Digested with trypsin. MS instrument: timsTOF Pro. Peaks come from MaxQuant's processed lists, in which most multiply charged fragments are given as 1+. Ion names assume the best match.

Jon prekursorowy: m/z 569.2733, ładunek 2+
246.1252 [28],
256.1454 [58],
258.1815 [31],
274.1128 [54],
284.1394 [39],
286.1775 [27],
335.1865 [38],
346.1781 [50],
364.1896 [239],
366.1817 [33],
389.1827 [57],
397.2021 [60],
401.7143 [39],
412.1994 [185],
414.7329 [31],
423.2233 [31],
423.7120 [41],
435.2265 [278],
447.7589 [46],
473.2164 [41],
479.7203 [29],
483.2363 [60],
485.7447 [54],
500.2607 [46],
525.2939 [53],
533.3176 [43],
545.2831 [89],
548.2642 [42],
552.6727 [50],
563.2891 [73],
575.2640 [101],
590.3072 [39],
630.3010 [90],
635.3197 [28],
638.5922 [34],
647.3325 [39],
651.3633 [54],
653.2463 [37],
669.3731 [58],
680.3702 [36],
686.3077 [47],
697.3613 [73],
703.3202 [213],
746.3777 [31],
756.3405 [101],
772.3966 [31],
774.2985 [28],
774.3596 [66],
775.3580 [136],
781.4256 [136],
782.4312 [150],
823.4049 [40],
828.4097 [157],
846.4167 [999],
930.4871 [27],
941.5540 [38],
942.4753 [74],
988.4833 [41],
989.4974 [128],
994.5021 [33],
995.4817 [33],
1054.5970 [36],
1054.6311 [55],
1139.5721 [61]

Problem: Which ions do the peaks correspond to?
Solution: [(364.1896, "y2"), (435.2265, "y3"), (563.2891, "y4"), (846.4167, "y6"), (423.7120, "y6++"), (389.1827, "b4"), (575.2640, "b5"), (703.3202, "b6"), (774.3596, "b7"), (988.4833, "b8"), (346.1781, "y2-H2O"), (756.3405, "b7-H2O"), (485.7447, "b8-H2O++"), (256.1454, "internal PW-CO"), (258.1815, "internal AK[hydroxyisobutyryl]-CO"), (284.1394, "internal PW"), (286.1775, "internal AK[hydroxyisobutyryl]"), (412.1994, "internal PWQ"), (483.2363, "internal PWQA")]

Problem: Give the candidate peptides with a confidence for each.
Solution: GSFPWQAK[hydroxyisobutyryl]M [90%]